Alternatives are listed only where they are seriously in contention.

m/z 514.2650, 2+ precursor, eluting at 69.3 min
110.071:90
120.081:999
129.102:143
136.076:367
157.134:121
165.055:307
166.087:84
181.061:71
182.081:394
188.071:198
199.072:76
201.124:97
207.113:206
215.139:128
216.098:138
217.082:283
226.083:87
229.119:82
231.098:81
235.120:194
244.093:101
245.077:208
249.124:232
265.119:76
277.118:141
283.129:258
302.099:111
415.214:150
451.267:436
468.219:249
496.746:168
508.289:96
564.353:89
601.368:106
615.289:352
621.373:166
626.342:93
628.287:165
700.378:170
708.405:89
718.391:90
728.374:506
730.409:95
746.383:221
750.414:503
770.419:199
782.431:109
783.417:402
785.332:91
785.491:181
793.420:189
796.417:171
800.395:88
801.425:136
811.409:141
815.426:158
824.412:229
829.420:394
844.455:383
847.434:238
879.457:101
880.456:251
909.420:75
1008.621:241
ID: FSNDIPHVV (0.98)
Modified residues: none; Calculated monoisotopic mass: 1026.5134 Da; Precursor mass error: +1.9 ppm; Intensity explained: 18%; From protein: WD repeat-containing protein 36 (WDR36, Q8NI36); Residues: 23-31; Species: Homo sapiens; Stretches of unproven order: N3-D4, P6-V9
Marked peaks: 451.27 (y4); 564.35 (y5); 793.42 (y7); 880.46 (y8); 207.11 (a2); 110.07 (H immonium); 120.08 (F immonium)

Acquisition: The sample was prepared from Homo sapiens. The sample: material: primary tumor tissue (large intestine); clinical group: colorectal adenocarcinoma; extract: HLA class I peptides (W6/32 immunoprecipitation). Digestion enzyme: none used. MS/MS acquired on Orbitrap Ascend.